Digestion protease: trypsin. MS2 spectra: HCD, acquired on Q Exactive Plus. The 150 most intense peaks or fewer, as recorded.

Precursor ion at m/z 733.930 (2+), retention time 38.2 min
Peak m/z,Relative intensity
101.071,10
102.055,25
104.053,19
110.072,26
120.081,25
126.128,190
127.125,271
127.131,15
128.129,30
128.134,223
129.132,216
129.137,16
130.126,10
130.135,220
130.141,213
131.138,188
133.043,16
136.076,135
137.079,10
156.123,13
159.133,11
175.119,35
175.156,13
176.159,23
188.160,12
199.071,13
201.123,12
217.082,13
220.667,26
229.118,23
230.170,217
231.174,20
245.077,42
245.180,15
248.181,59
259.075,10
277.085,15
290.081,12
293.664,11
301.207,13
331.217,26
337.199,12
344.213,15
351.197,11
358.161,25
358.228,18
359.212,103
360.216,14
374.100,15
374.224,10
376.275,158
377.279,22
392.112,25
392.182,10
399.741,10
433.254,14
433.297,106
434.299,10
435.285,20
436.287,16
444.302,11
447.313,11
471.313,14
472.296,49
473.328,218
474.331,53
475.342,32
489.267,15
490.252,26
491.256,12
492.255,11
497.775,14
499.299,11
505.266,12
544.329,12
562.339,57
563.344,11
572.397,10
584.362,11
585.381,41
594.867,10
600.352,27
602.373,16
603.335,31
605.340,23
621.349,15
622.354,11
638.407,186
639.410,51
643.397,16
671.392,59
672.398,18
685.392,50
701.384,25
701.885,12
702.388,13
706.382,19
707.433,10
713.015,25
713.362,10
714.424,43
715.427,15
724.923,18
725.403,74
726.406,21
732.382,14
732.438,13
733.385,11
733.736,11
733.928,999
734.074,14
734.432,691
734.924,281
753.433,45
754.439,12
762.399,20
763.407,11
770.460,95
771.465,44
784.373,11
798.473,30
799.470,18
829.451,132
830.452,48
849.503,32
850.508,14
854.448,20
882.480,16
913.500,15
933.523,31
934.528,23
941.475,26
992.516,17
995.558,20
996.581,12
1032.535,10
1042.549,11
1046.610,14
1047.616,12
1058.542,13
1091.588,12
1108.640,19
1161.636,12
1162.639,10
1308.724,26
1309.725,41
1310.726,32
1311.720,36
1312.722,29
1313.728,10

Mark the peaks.
376.275: y1 +K[+229.1629], 475.342: y2 +V, 638.407: y3 +Y, 753.433: y4 +N[+0.9840], 882.480: y5 +E, 995.558: y6 +L, 1108.640: y7 +L, 359.212: b1 +[+229.1629]-E, 472.296: b2 +L, 585.381: b3 +L, 714.424: b4 +E, 829.451: b5 +N[+0.9840], 992.516: b6 +Y, 1091.588: b7 +V, 331.217: a1, 444.302: a2, 724.923: precursor-H2O++, 733.928: precursor++, 358.161: internal LEN[+0.9840], 102.055: E immonium, 136.076: Y immonium, 230.170: tag ion, 126.128: reporter, 127.125: reporter, 127.131: reporter, 128.129: reporter, 128.134: reporter, 129.132: reporter, 129.137: reporter, 130.135: reporter, 130.141: reporter, 131.138: reporter, 137.079: Y immonium 13C, 231.174: tag ion 13C, 360.216: b1 13C, 377.279: y1 13C, 639.410: y3 13C, 715.427: b4 13C, 734.432: precursor++ 13C, 754.439: y4 13C, 830.452: b5 13C

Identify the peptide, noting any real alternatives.
[+229.1629]-ELLEN[+0.9840]YVK[+229.1629] (secure)

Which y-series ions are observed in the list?
y1, y2, y3, y4, y5, y6 and y7.

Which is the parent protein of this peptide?
Ribonuclease Y (rny, A0A6P1ZJR1), residues 436 to 443.